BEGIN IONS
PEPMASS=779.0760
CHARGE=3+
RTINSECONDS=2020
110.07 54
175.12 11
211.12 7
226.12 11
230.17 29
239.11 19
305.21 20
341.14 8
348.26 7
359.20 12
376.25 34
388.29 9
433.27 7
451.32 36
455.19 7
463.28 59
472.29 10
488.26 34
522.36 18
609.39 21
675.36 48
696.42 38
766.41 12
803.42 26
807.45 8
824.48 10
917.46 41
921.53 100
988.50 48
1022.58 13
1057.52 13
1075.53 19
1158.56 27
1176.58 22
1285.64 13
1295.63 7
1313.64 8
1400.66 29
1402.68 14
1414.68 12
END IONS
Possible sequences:
1. (+304.21)-ASPDQNASTHTPQSSAK(+304.21) (99%)
Elemental formula: C85[13C]14H161N25[15N]4O35 | Precursor mass error: +0.0 ppm | Bonds covered: 15 of 16 | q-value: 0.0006 | Source protein: Clathrin interactor 1 (Clint1, Q99KN9) | Position in protein: 306-322 | Species: Mus musculus | Observed mass: 2334.206 Da | Order taken from the database: P3-D4
Peak assignments:
110.07,imm. H
211.12,internal-TH-CO
226.12,internal-PQ
239.11,internal-TH
305.21,tag ion
341.14,internal-PDQ
348.26,a1
376.25,b1
451.32,y1
455.19,internal-PDQN
463.28,b2
522.36,y2
609.39,y3
675.36,b4
696.42,y4
803.42,b5
807.45,y5-NH3
824.48,y5
917.46,b6
921.53,y6
988.50,b7
1022.58,y7
1057.52,b8-H2O
1075.53,b8
1158.56,b9-H2O
1176.58,b9
1285.64,a10
1295.63,b10-H2O
1313.64,b10
1414.68,b11

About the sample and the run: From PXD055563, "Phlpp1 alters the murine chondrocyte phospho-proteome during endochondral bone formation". Sample: Mus musculus. The digestion used trypsin. The experiment used Orbitrap Fusion Lumos as its mass spectrometer.